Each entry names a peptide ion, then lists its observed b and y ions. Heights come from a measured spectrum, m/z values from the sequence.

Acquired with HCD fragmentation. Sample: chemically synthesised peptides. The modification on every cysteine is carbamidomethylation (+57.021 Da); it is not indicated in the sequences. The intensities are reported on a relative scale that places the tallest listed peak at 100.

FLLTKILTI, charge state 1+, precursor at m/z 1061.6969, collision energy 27
261.160 16 b(2)
475.292 23 b(4)
603.386 31 b(5)
688.460 19 y(6)
716.471 100 b(6)
829.555 71 b(7)
930.602 37 b(8)

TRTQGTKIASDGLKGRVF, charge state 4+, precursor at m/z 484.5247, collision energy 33
166.086 39 y(1)
244.135 2 b(4)++
258.156 6 b(2)
265.155 3 y(2)
272.646 1 b(5)++
296.175 2 b(8)+++
303.690 25 y(5)++
323.169 3 b(6)++
359.204 3 b(3)
360.232 6 y(6)++
387.217 2 b(7)++
388.224 2 y(11)+++
388.742 78 y(7)++
421.256 6 y(3)
430.922 5 y(12)+++
443.759 18 b(8)++
446.256 11 y(8)++
464.605 2 y(13)+++
478.277 100 y(4)
479.277 36 b(9)++
487.262 12 b(4)
489.772 23 y(9)++
522.793 4 b(10)++
525.291 79 y(10)++
526.298 20 y(15)+++
544.284 19 b(5)
557.648 3 b(16)+++
580.307 30 b(11)++
581.833 59 y(11)++
606.372 68 y(5)
608.818 11 b(12)++
645.331 37 b(6)
645.880 17 y(12)++
719.456 3 y(6)
729.407 2 b(14)++
773.426 16 b(7)
776.478 9 y(7)
886.510 2 b(8)
891.505 4 y(8)
978.537 7 y(9)
1049.574 5 y(10)